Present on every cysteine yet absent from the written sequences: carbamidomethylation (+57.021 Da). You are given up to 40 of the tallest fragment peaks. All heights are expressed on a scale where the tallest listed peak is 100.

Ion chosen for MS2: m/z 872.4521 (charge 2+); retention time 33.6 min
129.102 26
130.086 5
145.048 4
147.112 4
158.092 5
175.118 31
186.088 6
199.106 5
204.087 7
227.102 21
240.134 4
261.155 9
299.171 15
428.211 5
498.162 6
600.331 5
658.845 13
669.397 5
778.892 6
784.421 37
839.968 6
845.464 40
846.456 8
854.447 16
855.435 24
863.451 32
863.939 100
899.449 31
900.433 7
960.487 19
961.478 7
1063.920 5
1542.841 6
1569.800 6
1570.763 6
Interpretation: NAIEKLDDTELNGRR 99%
Matched intensity: 65%
Bond coverage: 7 of 14
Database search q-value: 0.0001
Observed mass: 1742.890 Da
Residues the ladder does not order: N1-A2, K5-L6, T9-R14
Assigned peaks:
158.092 a2
175.118 y1
186.088 b2
299.171 b3
428.211 b4
658.845 y11²⁺
669.397 b6
784.421 b7
845.464 y7
863.451 parent-H2O²⁺
863.939 parent-NH3²⁺
899.449 b8
960.487 y8
1569.800 b14

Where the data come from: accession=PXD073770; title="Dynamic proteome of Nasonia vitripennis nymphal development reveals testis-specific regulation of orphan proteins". This sample is of Nasonia vitripennis origin. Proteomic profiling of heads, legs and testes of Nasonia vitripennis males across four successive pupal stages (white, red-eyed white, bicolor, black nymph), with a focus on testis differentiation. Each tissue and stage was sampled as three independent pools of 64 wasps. Peptides were generated by digestion with trypsin. The experiment used Q Exactive HF as its mass spectrometer.